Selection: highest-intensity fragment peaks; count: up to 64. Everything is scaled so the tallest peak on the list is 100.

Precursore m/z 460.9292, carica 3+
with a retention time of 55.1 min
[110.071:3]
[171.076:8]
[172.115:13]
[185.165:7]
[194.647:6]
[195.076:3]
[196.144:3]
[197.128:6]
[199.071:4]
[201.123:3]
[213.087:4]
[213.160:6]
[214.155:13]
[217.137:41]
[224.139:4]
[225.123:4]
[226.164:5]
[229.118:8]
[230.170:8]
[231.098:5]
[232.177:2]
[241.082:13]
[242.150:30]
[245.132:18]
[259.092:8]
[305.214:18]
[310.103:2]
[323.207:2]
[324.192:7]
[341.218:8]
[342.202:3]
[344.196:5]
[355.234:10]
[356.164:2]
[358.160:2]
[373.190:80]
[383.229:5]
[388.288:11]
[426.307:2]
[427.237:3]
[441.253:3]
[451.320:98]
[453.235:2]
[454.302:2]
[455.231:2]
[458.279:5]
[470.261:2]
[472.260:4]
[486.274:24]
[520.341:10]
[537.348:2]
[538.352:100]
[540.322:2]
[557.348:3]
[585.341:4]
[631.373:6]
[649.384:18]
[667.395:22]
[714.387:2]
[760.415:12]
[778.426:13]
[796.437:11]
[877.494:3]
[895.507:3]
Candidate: MLQLVEESK[+304.2071] 99%
Chemical formula: C54[13C]7H106N12[15N]2O19S
Precursor error: +0.2 ppm
Cleavages seen: 7 of 8
Protein match: Synaptosomal-associated protein 25 (Snap25, P60881)
Residues: 32-40
Taxon: Rattus norvegicus
Neutral mass: 1379.766 Da
Stretches of unproven order: M1-L2
Assigned peaks:
[110.071:3] = ?
[171.076:8] = ?
[172.115:13] = ?
[185.165:7] = internal LV-28
[194.647:6] = ?
[195.076:3] = ?
[196.144:3] = ?
[197.128:6] = ?
[199.071:4] = ?
[201.123:3] = internal VE-28
[213.087:4] = ?
[213.160:6] = internal LV
[214.155:13] = internal LQ-28
[217.137:41] = a2
[224.139:4] = ?
[225.123:4] = ?
[226.164:5] = y1^2
[229.118:8] = internal VE
[230.170:8] = ?
[231.098:5] = internal EE-28
[232.177:2] = ?
[241.082:13] = internal EE-18
[242.150:30] = internal LQ
[245.132:18] = b2
[259.092:8] = internal EE
[305.214:18] = whole tag
[310.103:2] = ?
[323.207:2] = ?
[324.192:7] = internal LVE-18
[341.218:8] = internal QLV
[342.202:3] = internal LVE
[344.196:5] = ?
[355.234:10] = internal LQL
[356.164:2] = b3-17
[358.160:2] = internal VEE
[373.190:80] = b3
[383.229:5] = ?
[388.288:11] = ?
[426.307:2] = ?
[427.237:3] = ?
[441.253:3] = ?
[451.320:98] = y1
[453.235:2] = ?
[454.302:2] = internal LQLV
[455.231:2] = ?
[458.279:5] = a4
[470.261:2] = internal QLVE
[472.260:4] = ?
[486.274:24] = b4
[520.341:10] = y2-18
[537.348:2] = ?
[538.352:100] = y2
[540.322:2] = ?
[557.348:3] = a5
[585.341:4] = b5
[631.373:6] = ?
[649.384:18] = y3-18
[667.395:22] = y3
[714.387:2] = b6
[760.415:12] = ?
[778.426:13] = y4-18
[796.437:11] = y4
[877.494:3] = y5-18
[895.507:3] = y5

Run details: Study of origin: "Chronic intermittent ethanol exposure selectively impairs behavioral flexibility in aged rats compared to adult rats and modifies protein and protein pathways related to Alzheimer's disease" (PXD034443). The specimen is from Rattus norvegicus. Conditions of this sample: material: hippocampus; time: young adult (8 weeks old at start); tmt mix: ethanol gavage and water gavage rats; fraction: 20. Enzymatic digestion was performed using trypsin. Acquired on Q Exactive HF.